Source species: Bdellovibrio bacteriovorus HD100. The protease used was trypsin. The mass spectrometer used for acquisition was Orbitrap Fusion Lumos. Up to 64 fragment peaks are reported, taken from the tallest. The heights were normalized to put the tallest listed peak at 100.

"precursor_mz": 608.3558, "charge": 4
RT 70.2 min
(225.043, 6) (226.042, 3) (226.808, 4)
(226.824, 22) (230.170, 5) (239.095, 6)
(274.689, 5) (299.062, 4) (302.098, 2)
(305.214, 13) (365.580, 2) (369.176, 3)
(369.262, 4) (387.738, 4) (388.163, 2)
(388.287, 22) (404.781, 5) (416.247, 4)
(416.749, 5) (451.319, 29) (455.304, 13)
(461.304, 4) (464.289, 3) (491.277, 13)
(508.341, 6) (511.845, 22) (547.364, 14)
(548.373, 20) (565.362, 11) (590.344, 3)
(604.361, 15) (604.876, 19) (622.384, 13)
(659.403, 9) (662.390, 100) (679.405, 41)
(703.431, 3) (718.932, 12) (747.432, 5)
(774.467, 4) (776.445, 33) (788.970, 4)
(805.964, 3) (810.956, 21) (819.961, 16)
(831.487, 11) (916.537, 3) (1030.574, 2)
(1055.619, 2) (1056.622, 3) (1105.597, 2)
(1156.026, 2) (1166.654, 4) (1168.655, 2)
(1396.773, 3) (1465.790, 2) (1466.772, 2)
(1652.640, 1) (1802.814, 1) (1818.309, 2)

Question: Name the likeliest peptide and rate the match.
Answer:
- (tmtpro)-K(tmtpro)ATLADDIDSLGGNK(tmtpro), probability 0.99

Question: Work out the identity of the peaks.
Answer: 302.098 internal ADD, 305.214 whole tag, 369.262 b1^2, 404.781 b2^2, 451.319 y1, 455.304 b3^2, 511.845 b4^2, 547.364 b5^2, 565.362 y2, 604.876 b6^2, 622.384 y3, 662.390 b7^2, 679.405 y4, 718.932 b8^2, 776.445 b9^2, 810.956 b10-H2O^2, 819.961 b10^2